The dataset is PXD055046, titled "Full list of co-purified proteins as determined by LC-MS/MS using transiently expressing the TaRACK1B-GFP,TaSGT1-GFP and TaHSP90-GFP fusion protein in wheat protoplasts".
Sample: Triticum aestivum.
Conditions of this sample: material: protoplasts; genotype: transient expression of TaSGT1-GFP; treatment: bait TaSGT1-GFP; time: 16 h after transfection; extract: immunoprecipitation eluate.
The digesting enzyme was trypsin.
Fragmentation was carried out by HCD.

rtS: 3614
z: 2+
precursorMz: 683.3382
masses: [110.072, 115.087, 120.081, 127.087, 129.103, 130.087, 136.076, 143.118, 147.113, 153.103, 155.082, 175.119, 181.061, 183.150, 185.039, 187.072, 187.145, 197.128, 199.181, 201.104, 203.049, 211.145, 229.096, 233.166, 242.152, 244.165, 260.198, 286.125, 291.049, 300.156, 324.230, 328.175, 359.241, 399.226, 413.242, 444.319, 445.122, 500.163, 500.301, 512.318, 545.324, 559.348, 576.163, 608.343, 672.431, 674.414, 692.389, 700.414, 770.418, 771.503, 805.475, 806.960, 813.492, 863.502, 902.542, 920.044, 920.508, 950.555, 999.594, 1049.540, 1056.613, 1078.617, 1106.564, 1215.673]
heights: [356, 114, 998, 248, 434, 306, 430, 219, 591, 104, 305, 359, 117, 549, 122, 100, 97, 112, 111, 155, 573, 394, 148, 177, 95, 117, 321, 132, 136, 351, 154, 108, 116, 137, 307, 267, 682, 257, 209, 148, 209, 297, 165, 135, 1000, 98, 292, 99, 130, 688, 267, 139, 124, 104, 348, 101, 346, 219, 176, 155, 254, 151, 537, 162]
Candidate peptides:
#1 AGMGEDLFWAIR (confidence 90%)
Mods: none
Precursor mass error: +5.2 ppm
Bonds covered: 8 of 11
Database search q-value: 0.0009
Order taken from the database: A1-M3, A10-I11
Fragment ions: imm(F) (120.081), y1+ (175.119), y3+ (359.241), y4+ (545.324), y5+ (692.389), y6+ (805.475), y7+ (920.508), y8+ (1049.540), y9+ (1106.564)